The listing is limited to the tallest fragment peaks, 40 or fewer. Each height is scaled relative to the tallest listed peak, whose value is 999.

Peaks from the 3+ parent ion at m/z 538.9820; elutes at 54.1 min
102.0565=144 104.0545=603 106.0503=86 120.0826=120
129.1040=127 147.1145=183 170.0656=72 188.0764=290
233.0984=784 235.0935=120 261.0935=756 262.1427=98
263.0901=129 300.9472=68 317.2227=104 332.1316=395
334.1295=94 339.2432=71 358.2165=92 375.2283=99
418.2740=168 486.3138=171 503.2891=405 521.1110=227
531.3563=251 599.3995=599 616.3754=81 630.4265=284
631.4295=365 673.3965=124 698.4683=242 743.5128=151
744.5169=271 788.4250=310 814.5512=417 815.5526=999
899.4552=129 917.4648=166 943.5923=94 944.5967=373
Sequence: KPLFIVEN(deam)GLGALDK
Reliability: 99%
Competing matches: n/a
Mods: deamidation on N8
Error: +13.2 ppm
Share of listed intensity explained: 31%
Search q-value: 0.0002
Precursor neutral mass: 1613.924 Da
Order taken from the database: K1-L3, G11-A12
Peaks accounted for: 599.40 -> b5, 503.29 -> y5, 788.43 -> y8, 698.47 -> b6, 147.11 -> y1, 486.31 -> b4, 917.46 -> y9, 102.06 -> imm. E, 899.46 -> y9-18, 129.10 -> y1-18, 673.40 -> y7, 120.08 -> imm. F, 375.23 -> y3, 262.14 -> y2, 358.22 -> int PLF, 616.38 -> y6, 339.24 -> b3

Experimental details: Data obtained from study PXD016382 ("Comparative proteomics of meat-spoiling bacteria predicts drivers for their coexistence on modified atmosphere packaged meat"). Sample details: material: bacterial cells; medium: meat simulation medium; time: exponential growth phase. The protease used was trypsin. Instrument and fragmentation method: Q Exactive HF-X, HCD.